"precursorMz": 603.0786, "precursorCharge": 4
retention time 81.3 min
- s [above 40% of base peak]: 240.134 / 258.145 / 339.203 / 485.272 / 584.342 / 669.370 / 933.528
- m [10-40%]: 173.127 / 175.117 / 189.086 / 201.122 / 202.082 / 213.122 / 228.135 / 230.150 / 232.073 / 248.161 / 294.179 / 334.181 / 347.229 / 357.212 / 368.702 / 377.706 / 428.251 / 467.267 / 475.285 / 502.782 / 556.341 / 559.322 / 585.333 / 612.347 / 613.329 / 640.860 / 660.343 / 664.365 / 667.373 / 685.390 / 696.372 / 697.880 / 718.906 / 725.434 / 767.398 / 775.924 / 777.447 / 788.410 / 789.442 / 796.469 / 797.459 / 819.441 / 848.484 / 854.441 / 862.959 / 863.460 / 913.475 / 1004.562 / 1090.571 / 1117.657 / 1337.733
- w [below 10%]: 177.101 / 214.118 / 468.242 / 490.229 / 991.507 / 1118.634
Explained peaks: 173.13 = internal VT-CO, 189.09 = internal TS, 201.12 = internal VT, 202.08 = internal SN, 214.12 = internal NV, 228.14 = internal QV, 230.15 = a2, 240.13 = b2-H2O, 248.16 = y2, 258.15 = b2, 339.20 = b3-H2O, 347.23 = y3, 357.21 = b3, 428.25 = b4, 467.27 = y8(2+), 475.29 = y4, 485.27 = b5, 502.78 = y9(2+), 559.32 = y10(2+), 584.34 = b6, 612.35 = y5, 640.86 = y11(2+), 667.37 = b7-H2O, 669.37 = y12(2+), 685.39 = b7, 718.91 = y13(2+), 725.43 = y6, 775.92 = y14(2+), 796.47 = y7, 819.44 = y15(2+), 854.44 = y16-NH3(2+), 862.96 = y16(2+), 863.46 = y16(2+)+i, 913.48 = y17(2+), 933.53 = y8, 1004.56 = y9, 1117.66 = y10, 1337.73 = y12
Rank 1: (+57.02)-ISVAGVTSSNVGYLAHAIHQVTK
Probability: 75%
Precursor neutral mass: 2408.285 Da

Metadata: Sample species: Homo sapiens. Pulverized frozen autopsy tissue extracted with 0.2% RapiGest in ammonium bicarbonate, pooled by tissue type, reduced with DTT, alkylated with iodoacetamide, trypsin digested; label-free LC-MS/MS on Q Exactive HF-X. Digest: trypsin. For these spectra the fragmentation method was HCD.